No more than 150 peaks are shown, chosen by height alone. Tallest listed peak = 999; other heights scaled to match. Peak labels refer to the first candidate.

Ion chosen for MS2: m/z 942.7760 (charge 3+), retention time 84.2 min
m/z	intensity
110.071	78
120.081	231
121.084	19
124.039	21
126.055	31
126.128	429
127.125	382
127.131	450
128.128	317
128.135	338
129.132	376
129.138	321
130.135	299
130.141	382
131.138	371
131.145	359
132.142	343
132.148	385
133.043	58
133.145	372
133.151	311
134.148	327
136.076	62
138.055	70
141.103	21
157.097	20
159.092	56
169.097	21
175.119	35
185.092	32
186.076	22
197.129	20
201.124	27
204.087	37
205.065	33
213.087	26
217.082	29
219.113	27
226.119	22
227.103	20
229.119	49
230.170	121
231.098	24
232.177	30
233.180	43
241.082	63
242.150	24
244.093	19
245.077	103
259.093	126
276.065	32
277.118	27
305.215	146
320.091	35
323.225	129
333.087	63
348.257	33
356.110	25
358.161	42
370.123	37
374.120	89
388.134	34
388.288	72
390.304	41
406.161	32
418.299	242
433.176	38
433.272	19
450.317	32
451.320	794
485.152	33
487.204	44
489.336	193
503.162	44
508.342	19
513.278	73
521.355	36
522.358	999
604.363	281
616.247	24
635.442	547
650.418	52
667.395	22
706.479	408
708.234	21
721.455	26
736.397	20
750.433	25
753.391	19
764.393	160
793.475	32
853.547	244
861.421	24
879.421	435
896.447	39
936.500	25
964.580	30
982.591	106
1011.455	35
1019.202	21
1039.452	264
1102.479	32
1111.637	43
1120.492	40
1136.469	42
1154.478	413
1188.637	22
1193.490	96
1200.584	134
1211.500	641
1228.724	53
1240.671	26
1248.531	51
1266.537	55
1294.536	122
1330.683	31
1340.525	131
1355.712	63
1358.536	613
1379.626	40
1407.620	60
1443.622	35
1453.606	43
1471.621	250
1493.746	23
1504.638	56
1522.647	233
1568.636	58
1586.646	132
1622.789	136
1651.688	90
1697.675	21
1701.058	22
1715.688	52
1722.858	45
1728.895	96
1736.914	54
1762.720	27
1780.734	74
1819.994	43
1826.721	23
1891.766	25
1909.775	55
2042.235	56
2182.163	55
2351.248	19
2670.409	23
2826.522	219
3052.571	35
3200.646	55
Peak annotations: 451.320 is y_1 +K[TMTpro]; 522.358 is y_2 +A; 635.442 is y_3 +L; 706.479 is y_4 +A; 853.547 is y_5 +F; 982.591 is y_6 +E; 1111.637 is y_7 +E; 1240.671 is y_8 +E; 1355.712 is y_9 +D; 418.299 is b_1 +[TMTpro]-L; 489.336 is b_2 +A; 604.363 is b_3 +D; 764.393 is b_4 +C[Carbamidomethyl]; 879.421 is b_5 +D; 1039.452 is b_6 +C[Carbamidomethyl]; 1154.478 is b_7 +D; 1211.500 is b_8 +G; 1358.536 is b_9 +M[Oxidation]; 1471.621 is b_10 +L; 1586.646 is b_11 +D; 1715.688 is b_12 +E; 964.580 is y_6-H2O; 1136.469 is b_7-H2O; 1193.490 is b_8-H2O; 1294.536 is b_9-CH4SO; 1340.525 is b_9-H2O; 1407.620 is b_10-CH4SO; 1453.606 is b_10-H2O; 1522.647 is b_11-CH4SO; 1568.636 is b_11-H2O; 1651.688 is b_12-CH4SO; 1697.675 is b_12-H2O; 1780.734 is b_13-CH4SO; 1826.721 is b_13-H2O; 1909.775 is b_14-CH4SO; 390.304 is a_1; 736.397 is a_4; 1011.455 is a_6; 1443.622 is a_10; 201.124 is internal-LD-CO; 205.065 is internal-GM[Oxidation]; 217.082 is internal-DE-CO; 219.113 is internal-FA; 229.119 is internal-LD; 231.098 is internal-EE-CO; 241.082 is internal-EE-H2O; 245.077 is internal-DE; 259.093 is internal-EE; 276.065 is internal-DC[Carbamidomethyl]; 277.118 is internal-EF; 320.091 is internal-DGM[Oxidation]; 333.087 is internal-C[Carbamidomethyl]DG; 356.110 is internal-DEE-H2O; 358.161 is internal-LDE; 370.123 is internal-EEE-H2O; 374.120 is internal-DEE; 388.134 is internal-EEE; 406.161 is internal-EEF; 433.176 is internal-DGM[Oxidation]L; 487.204 is internal-LDEE; 503.162 is internal-DEEE; 120.081 is immonium F; 133.043 is immonium C(cam); 305.215 is tag ion; 126.128 is tag reporter; 127.125 is tag reporter; 127.131 is tag reporter; 128.128 is tag reporter; 128.135 is tag reporter; 129.132 is tag reporter; 129.138 is tag reporter; 130.135 is tag reporter; 130.141 is tag reporter; 131.138 is tag reporter; 131.145 is tag reporter; 132.142 is tag reporter; 132.148 is tag reporter; 133.145 is tag reporter; 133.151 is tag reporter; 134.148 is tag reporter; 121.084 is immonium F 13C
Candidate: [TMTpro]-LADC[Carbamidomethyl]DC[Carbamidomethyl]DGM[Oxidation]LDEEEFALAK[TMTpro]
Est. probability: 99%
Not ruled out: none
Modified residues: a TMTpro tag on the N-terminus, carbamidomethylation on C4, carbamidomethylation on C6, oxidation on M9 and a TMTpro tag on K19
Calculated monoisotopic mass: 2825.3055 Da
Error: +0.2 ppm
From protein: EH-domain containing 4 (Ehd4, Q8R3Z7)
Protein's organism: Rattus norvegicus
Residues the ladder does not order: none

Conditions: Taxonomy: Rattus norvegicus. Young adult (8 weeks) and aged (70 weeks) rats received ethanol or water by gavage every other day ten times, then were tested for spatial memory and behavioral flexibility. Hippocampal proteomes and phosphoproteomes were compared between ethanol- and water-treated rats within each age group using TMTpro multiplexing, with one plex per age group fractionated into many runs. Recorded for this sample: material: hippocampus; time: young adult (8 weeks old at start); tmt mix: ethanol gavage and water gavage rats; fraction: 11. The enzyme used for digestion was trypsin. Instrument used: Q Exactive HF.